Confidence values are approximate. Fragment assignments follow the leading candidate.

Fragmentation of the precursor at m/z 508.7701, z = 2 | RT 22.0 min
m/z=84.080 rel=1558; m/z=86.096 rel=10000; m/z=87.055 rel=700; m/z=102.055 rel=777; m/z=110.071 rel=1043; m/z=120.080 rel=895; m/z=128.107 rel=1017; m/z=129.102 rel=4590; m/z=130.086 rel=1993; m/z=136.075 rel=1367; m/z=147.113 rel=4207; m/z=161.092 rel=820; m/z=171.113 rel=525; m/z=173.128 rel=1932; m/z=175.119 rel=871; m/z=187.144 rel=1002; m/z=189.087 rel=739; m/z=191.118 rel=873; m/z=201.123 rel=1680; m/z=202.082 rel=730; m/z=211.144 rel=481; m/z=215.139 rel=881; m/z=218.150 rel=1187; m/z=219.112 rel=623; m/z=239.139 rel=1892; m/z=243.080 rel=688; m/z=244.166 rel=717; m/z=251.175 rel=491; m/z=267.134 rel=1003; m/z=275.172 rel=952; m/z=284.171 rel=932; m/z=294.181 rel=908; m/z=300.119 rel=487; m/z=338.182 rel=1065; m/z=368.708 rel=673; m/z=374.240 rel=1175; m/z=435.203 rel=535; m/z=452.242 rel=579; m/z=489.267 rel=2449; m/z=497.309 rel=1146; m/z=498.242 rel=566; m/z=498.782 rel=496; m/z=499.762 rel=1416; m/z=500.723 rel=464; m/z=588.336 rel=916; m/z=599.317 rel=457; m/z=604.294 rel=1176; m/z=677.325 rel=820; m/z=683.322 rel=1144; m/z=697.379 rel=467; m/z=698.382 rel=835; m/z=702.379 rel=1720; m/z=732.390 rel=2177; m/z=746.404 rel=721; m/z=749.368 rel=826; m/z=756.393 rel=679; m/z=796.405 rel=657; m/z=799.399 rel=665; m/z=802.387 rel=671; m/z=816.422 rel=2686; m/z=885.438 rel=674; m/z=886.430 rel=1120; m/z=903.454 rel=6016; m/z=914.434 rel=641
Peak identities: 84.080 (Imm-K-17), 86.096 (Imm-L/I), 87.055 (Imm-N), 129.102 (y1-18), 130.086 (y1-17), 147.113 (y1), 173.128 (a2), 201.123 (b2), 202.082 (int SN), 374.240 (y3), 489.267 (y4), 499.762 (p-18^2), 588.336 (y5), 702.379 (y6), 799.399 (y7-17), 816.422 (y7), 885.438 (y8-18), 886.430 (y8-17), 903.454 (y8)
Peptide: ISNNVDNIK
Reliability: confident
Formula: C42H73N13O16
Theoretical neutral mass: 1015.5298 Da
Matched intensity: 55%
Backbone bonds with an ion: 7 of 8
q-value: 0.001
Precursor neutral mass: 1015.526 Da
Order not fixed by the main ion series: N7-I8

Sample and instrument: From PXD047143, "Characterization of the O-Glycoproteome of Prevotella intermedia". The sample was sourced from Prevotella intermedia ATCC 25611 = DSM 20706. Experimental condition: strain: ATCC 25611. Protease used: trypsin. The measurements were made on Orbitrap Fusion Lumos.